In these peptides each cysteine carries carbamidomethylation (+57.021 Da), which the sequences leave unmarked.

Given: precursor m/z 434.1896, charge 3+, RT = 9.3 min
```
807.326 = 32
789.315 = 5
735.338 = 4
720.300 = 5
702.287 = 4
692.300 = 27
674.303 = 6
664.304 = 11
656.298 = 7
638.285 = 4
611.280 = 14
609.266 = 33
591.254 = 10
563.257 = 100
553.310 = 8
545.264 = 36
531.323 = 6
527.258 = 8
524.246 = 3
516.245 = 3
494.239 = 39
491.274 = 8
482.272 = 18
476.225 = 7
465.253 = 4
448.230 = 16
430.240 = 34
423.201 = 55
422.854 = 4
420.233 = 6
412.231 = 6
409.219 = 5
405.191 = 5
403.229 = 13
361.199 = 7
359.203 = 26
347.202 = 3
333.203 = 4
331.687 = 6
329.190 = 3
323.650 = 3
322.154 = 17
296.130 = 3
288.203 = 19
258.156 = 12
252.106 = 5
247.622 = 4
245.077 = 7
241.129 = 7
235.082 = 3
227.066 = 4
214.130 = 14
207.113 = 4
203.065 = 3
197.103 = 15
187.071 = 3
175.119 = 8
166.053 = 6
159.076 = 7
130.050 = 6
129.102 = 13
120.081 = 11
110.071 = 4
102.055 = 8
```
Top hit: GRFSDEDATRM[+15.9949]
Confidence: 99%
Elemental formula: C51H81N17O21S
Monoisotopic mass: 1299.5514 Da
Error: -3.4 ppm
Share of listed intensity explained: 74%
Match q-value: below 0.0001
Observed mass: 1299.547 Da
Residues whose order the peaks leave open: G1-R2
What each peak is:
```
807.326 = 32 b7
789.315 = 5 b7-H2O
735.338 = 4 ?
720.300 = 5 y6-H2O
702.287 = 4 ?
692.300 = 27 b6
674.303 = 6 ?
664.304 = 11 a6
656.298 = 7 ?
638.285 = 4 ?
611.280 = 14 ?
609.266 = 33 y5
591.254 = 10 y5-H2O
563.257 = 100 b5
553.310 = 8 ?
545.264 = 36 y5-CH4SO
531.323 = 6 ?
527.258 = 8 ?
524.246 = 3 ?
516.245 = 3 ?
494.239 = 39 y4
491.274 = 8 ?
482.272 = 18 ?
476.225 = 7 y4-H2O
465.253 = 4 ?
448.230 = 16 b4
430.240 = 34 y4-CH4SO
423.201 = 55 y3
422.854 = 4 ?
420.233 = 6 a4
412.231 = 6 ?
409.219 = 5 ?
405.191 = 5 y3-H2O
403.229 = 13 ?
361.199 = 7 b3
359.203 = 26 y3-CH4SO
347.202 = 3 ?
333.203 = 4 a3
331.687 = 6 ?
329.190 = 3 int(ATR)
323.650 = 3 ?
322.154 = 17 y2
296.130 = 3 y5-H2O^2
288.203 = 19 ?
258.156 = 12 y2-CH4SO
252.106 = 5 ?
247.622 = 4 y4^2
245.077 = 7 int(DE)
241.129 = 7 ?
235.082 = 3 ?
227.066 = 4 int(DE-H2O)
214.130 = 14 b2
207.113 = 4 ?
203.065 = 3 int(SD)
197.103 = 15 b2-NH3
187.071 = 3 int(DA)
175.119 = 8 ?
166.053 = 6 y1
159.076 = 7 int(DA-CO)
130.050 = 6 ?
129.102 = 13 ?
120.081 = 11 F immonium
110.071 = 4 ?
102.055 = 8 E immonium
```

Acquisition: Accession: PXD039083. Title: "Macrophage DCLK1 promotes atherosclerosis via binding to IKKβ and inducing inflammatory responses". Source organism: Homo sapiens. Sample conditions: strain: HEK293T; material: cell lysate immunoprecipitate; genotype: Flag-DCLK1 overexpression; extract: co-immunoprecipitation. Digestion of the proteins employed trypsin. Acquired on Q Exactive Plus with HCD.